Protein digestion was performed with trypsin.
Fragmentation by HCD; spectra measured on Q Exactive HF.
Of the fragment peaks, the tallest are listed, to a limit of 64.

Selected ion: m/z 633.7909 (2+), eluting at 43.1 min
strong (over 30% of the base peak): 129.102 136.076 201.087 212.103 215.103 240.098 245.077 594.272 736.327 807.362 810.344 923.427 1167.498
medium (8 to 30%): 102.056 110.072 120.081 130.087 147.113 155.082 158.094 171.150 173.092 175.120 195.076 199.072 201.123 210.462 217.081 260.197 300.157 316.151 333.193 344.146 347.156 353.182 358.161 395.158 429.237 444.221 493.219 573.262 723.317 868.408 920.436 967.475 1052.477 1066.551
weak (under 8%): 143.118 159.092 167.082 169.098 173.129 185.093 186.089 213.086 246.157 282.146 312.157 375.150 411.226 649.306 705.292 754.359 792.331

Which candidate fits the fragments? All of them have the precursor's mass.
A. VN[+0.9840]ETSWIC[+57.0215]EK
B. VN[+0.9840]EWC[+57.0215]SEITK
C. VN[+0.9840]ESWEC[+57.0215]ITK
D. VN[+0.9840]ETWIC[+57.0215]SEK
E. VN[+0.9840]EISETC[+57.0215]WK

The answer is E. Ion matches (b and y): 6 for A, 6 for B, 6 for C, 6 for D and 11 for E.

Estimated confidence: 0.90
Labelled peaks:
- 102.056: immonium E
- 129.102: y1-H2O
- 130.087: y1-NH3
- 147.113: y1
- 159.092: immonium W
- 215.103: b2
- 316.151: a3
- 333.193: y2
- 344.146: b3
- 358.161: N[+0.9840]EI internal
- 493.219: y3
- 594.272: y4
- 705.292: y5-H2O
- 723.317: y5
- 792.331: y6-H2O
- 810.344: y6
- 923.427: y7
- 1052.477: y8
- 1167.498: y9